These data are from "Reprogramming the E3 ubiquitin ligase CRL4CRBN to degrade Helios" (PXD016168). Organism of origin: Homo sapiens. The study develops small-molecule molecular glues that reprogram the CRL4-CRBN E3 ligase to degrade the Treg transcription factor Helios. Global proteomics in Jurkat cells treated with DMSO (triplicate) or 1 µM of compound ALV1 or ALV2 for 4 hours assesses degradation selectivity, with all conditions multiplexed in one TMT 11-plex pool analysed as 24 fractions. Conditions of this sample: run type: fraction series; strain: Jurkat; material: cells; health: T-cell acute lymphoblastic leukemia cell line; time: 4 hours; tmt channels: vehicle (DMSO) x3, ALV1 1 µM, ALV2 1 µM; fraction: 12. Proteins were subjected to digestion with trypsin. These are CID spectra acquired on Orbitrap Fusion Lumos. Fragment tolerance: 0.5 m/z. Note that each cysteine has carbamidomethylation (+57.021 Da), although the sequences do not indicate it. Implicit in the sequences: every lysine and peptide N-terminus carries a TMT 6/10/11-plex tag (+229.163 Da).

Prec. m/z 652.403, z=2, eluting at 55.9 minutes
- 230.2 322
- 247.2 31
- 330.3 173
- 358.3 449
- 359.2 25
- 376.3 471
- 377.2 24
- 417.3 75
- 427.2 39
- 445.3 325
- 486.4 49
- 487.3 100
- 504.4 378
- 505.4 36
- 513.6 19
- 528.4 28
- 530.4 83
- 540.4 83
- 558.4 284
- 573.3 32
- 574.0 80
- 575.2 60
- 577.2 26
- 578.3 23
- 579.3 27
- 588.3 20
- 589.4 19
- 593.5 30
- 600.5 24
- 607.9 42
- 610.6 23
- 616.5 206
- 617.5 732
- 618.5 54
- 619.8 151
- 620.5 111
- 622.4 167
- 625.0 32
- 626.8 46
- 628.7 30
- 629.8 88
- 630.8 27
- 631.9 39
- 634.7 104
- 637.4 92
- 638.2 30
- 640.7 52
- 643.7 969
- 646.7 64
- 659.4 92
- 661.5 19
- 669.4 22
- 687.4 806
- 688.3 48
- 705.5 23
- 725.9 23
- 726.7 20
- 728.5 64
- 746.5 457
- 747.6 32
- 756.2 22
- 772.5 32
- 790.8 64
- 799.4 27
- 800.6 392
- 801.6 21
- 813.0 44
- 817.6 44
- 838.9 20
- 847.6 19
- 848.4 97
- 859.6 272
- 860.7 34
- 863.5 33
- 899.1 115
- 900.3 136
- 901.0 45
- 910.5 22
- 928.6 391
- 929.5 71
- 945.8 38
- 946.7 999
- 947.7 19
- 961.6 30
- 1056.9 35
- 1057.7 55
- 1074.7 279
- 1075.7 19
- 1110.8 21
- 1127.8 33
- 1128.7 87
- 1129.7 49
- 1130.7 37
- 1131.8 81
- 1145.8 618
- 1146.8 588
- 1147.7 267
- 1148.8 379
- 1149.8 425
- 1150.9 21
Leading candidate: QSLELQK (very strong, 99%)
Mods: only the fixed ones | Cleavages seen: 6 of 6 | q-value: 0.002 | Neutral mass: 1302.791 Da
Matched peaks: y1 = 376.3; y2 = 504.4; y3 = 617.5; y4 = 746.5; y5 = 859.6; y6 = 946.7; b1 = 358.3; b2 = 445.3; b3 = 558.4; b4 = 687.4; b5 = 800.6; b6 = 928.6; y2-H2O = 486.4; y2-NH3 = 487.3; y3-NH3 = 600.5; y4-H2O = 728.5; b2-H2O = 427.2; b3-H2O = 540.4; b4-H2O = 669.4; a1 = 330.3; a2 = 417.3; a3 = 530.4; a4 = 659.4; a5 = 772.5; p-H2O 2+ = 643.7; b1 isotope = 359.2; y1 isotope = 377.2; y2 isotope = 505.4; y3 isotope = 618.5; b4 isotope = 688.3; y4 isotope = 747.6; b5 isotope = 801.6; y5 isotope = 860.7; y6 isotope = 947.7